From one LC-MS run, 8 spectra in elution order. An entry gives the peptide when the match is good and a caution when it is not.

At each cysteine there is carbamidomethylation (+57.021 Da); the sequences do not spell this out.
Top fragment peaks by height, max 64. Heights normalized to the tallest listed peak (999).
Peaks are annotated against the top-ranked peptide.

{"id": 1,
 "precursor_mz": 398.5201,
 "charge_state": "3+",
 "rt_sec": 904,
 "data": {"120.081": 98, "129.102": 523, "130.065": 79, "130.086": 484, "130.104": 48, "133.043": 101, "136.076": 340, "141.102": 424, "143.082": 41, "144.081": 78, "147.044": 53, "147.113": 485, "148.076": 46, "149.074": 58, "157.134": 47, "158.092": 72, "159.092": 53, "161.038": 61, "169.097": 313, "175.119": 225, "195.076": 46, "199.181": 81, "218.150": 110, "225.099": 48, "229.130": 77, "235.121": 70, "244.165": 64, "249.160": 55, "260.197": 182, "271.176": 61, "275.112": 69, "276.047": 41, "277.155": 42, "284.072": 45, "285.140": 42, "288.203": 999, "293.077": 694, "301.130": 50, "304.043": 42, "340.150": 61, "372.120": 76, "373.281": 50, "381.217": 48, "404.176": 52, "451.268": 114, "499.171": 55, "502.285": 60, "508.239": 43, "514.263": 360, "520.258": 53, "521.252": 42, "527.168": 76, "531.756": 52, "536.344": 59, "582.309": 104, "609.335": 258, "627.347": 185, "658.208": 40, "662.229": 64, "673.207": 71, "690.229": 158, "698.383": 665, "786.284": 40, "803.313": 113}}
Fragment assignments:
y1 +K 147.113
y2 +L 260.197
y3 +I 373.281
y4 +Y 536.344
y8(2+) 531.756
b5 658.208
y1-18 129.102
y1-17 130.086
Imm-C(cam) 133.043
Imm-Y 136.076
y1-18 isotope 130.104
Best hit: MCNDHYILK (0.99)
Modified residues: only the fixed ones; Formula: C51H80N14O15S2; Share of listed intensity explained: 25%; Source protein: C4b-binding protein beta chain (C4BPB, P20851); Cleavage: one end was not made by the enzyme; Stretches of unproven order: C2-H5

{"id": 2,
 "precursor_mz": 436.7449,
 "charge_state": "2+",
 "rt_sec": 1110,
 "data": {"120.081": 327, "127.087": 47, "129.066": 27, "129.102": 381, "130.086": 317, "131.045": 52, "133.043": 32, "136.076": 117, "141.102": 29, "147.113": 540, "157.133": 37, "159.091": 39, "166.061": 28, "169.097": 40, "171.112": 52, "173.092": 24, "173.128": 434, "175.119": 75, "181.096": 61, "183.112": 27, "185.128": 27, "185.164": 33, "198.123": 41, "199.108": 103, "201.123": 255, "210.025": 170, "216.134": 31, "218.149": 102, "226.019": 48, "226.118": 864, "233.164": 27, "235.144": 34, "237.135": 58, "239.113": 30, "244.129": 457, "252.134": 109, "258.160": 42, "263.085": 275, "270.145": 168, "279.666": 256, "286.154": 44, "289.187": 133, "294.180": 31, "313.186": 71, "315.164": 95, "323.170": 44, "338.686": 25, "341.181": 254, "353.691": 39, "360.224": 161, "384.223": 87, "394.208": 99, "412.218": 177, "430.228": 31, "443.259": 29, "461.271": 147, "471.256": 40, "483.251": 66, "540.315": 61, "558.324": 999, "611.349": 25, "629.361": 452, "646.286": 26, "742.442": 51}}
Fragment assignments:
y1 +K 147.113
y2 +A 218.149
y3 +A 289.187
y4 +A 360.224
y5 +T 461.271
y6 +P 558.324
y6(2+) 279.666
y7 +A 629.361
y8 +L 742.442
b1 +[Carbamyl]-S 131.045
b2 +L 244.129
b3 +A 315.164
b4 +P 412.218
y1-18 129.102
y1-17 130.086
y2-17 201.123
y5-18 443.259
y6-18 540.315
y7-18 611.349
b2-18 226.118
b4-18 394.208
a2 216.134
a4 384.223
internal AP-28 141.102
internal LA-28 157.133
internal AP 169.097
internal PT-28 171.112
internal TA 173.092
internal PT-18 181.096
internal LA 185.128
internal PT 199.108
internal APT-18 252.134
internal APT 270.145
internal APTA 341.181
Best hit: [Carbamyl]-SLAPTAAAK (0.90)
Modified residues: carbamylation on the N-terminus; Formula: C37H65N11O13; Share of listed intensity explained: 74%; Source protein: Inter-alpha-trypsin inhibitor heavy chain H2 (ITIH2, P19823); Stretches of unproven order: none

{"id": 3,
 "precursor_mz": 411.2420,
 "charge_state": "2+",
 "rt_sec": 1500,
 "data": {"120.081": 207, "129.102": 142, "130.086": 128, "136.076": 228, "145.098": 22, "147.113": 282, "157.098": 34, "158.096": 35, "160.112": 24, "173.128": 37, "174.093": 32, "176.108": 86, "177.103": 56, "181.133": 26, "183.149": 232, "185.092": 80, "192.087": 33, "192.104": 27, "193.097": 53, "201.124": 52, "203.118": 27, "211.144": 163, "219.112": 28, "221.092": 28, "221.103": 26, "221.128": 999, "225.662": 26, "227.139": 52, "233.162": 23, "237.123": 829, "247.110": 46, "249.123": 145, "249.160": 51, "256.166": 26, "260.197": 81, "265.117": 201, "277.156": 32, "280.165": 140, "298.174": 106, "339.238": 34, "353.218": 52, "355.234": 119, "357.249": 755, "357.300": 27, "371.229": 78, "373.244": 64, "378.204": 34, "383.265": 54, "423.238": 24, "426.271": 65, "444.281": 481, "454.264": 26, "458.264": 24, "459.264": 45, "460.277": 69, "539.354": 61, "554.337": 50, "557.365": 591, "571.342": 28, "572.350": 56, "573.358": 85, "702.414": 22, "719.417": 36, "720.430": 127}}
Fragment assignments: nothing assigned
Best hit: unidentified

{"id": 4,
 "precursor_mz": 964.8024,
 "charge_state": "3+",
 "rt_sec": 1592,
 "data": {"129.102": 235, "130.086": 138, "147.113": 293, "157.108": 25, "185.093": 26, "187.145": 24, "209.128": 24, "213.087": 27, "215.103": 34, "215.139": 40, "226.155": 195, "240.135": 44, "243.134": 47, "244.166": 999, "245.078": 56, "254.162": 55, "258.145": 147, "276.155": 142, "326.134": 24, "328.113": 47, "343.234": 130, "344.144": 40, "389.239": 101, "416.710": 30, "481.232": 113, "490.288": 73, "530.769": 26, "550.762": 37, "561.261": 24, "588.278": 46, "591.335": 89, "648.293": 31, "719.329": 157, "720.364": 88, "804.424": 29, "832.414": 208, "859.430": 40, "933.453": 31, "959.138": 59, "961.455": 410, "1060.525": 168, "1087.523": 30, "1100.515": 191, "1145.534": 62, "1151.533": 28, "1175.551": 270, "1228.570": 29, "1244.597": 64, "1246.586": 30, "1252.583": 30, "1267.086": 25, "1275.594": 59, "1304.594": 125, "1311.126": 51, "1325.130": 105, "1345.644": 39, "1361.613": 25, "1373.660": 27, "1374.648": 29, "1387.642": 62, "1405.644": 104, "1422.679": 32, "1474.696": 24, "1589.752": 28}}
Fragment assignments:
y1 +K 147.113
y2 +E 276.155
y3 +L 389.239
y4 +T 490.288
y21(2+) 1246.586
b22(2+) 1252.583
b24(2+) +LE 1373.660
y1-18 129.102
y1-17 130.086
y2-18 258.145
Best hit: TSVLCKWEPPLDDGGS[Formyl]EIINYTLEK (0.20); alternatively TSVLCK[Formyl]WEPPLDDGGSEIINYTLEK (0.10); alternatively [Formyl]-TSVLCKWEPPLDDGGSEIINYTLEK (0.05)
The fragments leave the site open.

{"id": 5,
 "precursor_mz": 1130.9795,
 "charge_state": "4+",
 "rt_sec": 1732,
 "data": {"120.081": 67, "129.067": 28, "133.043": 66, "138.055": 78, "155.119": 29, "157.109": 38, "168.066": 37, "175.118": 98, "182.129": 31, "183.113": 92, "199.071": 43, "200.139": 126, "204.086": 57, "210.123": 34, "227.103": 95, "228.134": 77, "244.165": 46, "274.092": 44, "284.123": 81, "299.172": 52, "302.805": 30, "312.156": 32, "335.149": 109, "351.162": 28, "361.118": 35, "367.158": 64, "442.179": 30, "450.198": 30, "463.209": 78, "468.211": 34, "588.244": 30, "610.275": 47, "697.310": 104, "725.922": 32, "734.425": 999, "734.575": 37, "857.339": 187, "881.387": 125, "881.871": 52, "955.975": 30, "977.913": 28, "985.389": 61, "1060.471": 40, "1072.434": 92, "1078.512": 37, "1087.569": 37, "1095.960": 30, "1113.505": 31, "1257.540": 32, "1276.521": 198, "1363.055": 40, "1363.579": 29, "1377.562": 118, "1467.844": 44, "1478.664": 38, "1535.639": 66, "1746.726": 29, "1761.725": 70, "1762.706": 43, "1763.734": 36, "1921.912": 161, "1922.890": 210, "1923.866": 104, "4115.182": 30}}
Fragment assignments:
y1 +R 175.118
y2 +C 335.149
y3 +Q 463.209
y4 +F 610.275
y5 +S 697.310
y6 +C 857.339
y7 +Q 985.389
y8 +S 1072.434
y10 +FG 1276.521
y11 +T 1377.562
y13 +GT 1535.639
y15 +PE 1761.725
b2 +QV 228.134
b3 +A 299.172
b5 +CE 588.244
y1-18 157.109
b2-18 210.123
b4-17 442.179
a2 200.139
internal PEG 284.123
internal PVD 312.156
internal ACE 361.118
Imm-F 120.081
Imm-C(cam) 133.043
Best hit: QVACEPVDCSIPDHHQVYAASFSCPEGTTFGSQCSFQCR isolated at M+1 (0.90)
Modified residues: only the fixed ones; Formula: C189H279N55O65S5; Share of listed intensity explained: 38%; Source protein: Pappalysin-1 (PAPPA, Q13219); Stretches of unproven order: Q1-V2, C4-E5, P6-C24, P25-E26, G27-T28, F30-G31

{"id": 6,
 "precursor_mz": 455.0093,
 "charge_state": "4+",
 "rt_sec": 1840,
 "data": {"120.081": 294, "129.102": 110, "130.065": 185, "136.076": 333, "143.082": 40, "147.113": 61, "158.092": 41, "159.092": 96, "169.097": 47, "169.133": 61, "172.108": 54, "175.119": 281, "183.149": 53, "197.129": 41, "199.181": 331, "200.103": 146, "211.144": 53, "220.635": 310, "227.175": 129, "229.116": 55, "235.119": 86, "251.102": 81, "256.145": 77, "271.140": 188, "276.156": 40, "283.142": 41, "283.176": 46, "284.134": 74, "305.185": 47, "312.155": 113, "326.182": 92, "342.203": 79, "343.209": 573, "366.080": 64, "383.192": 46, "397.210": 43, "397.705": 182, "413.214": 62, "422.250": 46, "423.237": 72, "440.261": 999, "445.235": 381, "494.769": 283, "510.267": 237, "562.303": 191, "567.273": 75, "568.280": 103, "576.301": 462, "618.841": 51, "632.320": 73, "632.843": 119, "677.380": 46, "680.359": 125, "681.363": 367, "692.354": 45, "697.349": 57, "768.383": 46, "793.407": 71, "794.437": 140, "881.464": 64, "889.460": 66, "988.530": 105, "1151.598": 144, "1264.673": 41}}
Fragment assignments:
y1 +R 175.119
y3 +PA 343.209
y3(2+) 172.108
y4 +P 440.261
y4(2+) 220.635
b2 +[Carbamyl]-GV 200.103
b3 +A 271.140
b6 +LHR 677.380
b8 +PD 889.460
b8(2+) 445.235
b9 +V 988.530
b9(2+) 494.769
b10 +Y 1151.598
b10(2+) 576.301
b11 +L 1264.673
b11(2+) 632.843
y1-17 158.092
y3-17 326.182
y4-18 422.250
y4-17 423.237
internal PA 169.097
internal LP-28 183.149
internal LL-28 199.181
internal LP 211.144
internal LL 227.175
internal PDV 312.155
Imm-Y 136.076
Best hit: [Carbamyl]-GVALHRPDVYLLPPAR (0.90)
Modified residues: carbamylation on the N-terminus; Formula: C83H133N25O21; Share of listed intensity explained: 61%; Stretches of unproven order: G1-V2, L4-R6, P7-D8, P14-A15

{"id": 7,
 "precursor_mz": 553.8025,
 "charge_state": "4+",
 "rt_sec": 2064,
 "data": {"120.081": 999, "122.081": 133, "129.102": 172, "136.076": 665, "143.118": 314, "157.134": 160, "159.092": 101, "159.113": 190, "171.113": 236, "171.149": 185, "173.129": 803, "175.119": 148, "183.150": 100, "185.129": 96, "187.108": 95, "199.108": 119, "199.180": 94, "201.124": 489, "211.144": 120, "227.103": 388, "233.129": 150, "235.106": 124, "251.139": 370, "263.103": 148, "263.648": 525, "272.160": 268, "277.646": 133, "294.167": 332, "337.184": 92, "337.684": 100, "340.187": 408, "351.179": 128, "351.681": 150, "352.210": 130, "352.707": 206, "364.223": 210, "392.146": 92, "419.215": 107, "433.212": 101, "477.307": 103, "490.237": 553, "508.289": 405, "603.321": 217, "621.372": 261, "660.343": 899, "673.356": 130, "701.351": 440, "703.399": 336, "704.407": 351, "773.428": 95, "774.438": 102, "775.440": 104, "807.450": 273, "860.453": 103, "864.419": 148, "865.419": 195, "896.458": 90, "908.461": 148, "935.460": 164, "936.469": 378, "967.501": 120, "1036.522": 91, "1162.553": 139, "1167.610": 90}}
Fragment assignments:
y1 +R 175.119
y4 +SNN 490.237
y5 +L 603.321
y6 +G 660.343
y7 +L 773.428
y8 +S 860.453
b2 +SL 201.124
b3 +A 272.160
b12 1167.610
a2 173.129
Imm-F 120.081
y7 isotope 774.438
Best hit: SLALGTFAHTPALASLGLSNNR isolated at M+1 (0.90)
Modified residues: none; Formula: C97H159N29O30; Share of listed intensity explained: 31%; Source protein: Insulin-like growth factor-binding protein complex acid labile subunit (IGFALS, P35858); Stretches of unproven order: S1-L2, L4-A12, L13-A14, S19-N21

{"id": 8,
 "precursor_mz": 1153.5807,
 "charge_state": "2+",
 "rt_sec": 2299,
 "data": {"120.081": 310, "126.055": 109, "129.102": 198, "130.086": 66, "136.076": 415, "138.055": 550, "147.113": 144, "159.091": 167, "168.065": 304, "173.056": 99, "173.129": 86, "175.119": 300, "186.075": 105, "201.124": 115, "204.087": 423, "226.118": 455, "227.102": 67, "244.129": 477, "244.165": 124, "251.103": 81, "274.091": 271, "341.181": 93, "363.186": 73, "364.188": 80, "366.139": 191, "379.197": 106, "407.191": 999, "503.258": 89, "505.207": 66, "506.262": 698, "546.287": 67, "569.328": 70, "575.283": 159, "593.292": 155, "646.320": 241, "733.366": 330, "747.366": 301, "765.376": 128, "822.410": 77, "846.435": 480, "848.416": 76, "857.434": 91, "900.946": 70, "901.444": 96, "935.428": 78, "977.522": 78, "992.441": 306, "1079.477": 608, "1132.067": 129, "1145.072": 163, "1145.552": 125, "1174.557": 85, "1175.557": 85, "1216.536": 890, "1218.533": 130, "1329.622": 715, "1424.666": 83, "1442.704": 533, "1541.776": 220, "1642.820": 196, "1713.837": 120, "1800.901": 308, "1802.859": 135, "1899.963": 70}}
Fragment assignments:
y1 +R 175.119
y4 +QAE 503.258
y6 +MV 733.366
y8 +SD 935.428
y9 +G 992.441
y10 +S 1079.477
y11 +H 1216.536
y12 +L 1329.622
y13 +I 1442.704
y14 +V 1541.776
y15 +T 1642.820
y16(2+) +A 857.434
y17 +S 1800.901
y17(2+) 900.946
y18 +V 1899.963
b2 +[Carbamyl]-SL 244.129
b3 +Y 407.191
b4 +V 506.262
b5 +S 593.292
b7 +AT 765.376
b9 +VI 977.522
b2-18 226.118
b5-18 575.283
b6-18 646.320
b7-18 747.366
b8-18 846.435
a3 379.197
precursor-17(2+) 1145.072
internal TV-28 173.129
internal TV 201.124
Imm-Y 136.076
y17(2+) isotope 901.444
Best hit: [Carbamyl]-SLYVSATVILHSGSDMVQAER (0.90)
Modified residues: carbamylation on the N-terminus; Formula: C98H160N28O34S; Share of listed intensity explained: 68%; Source protein: Complement C3 (C3, P01024); Stretches of unproven order: S1-L2, S14-D15, M16-V17, Q18-E20

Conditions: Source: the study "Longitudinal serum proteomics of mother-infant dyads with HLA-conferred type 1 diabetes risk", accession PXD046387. The biological material was derived from Homo sapiens. Serum proteomes were profiled longitudinally in mother-infant dyads with HLA-conferred type 1 diabetes susceptibility, where infants were weaned to extensively hydrolyzed or regular infant formula. Maternal samples were taken in pregnancy, at delivery and postpartum, and infant samples from cord blood onward, to study feeding effects, dyad correlations and perinatal and age-related changes. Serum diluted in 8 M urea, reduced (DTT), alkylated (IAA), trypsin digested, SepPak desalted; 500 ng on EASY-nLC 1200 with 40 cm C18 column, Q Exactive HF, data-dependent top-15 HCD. Experimental condition: material: serum; clinical group: HLA-conferred type 1 diabetes risk; time: time of delivery. Enzymatic digestion was performed using trypsin. Mass spectrometer: Q Exactive HF. Fragmentation method: HCD.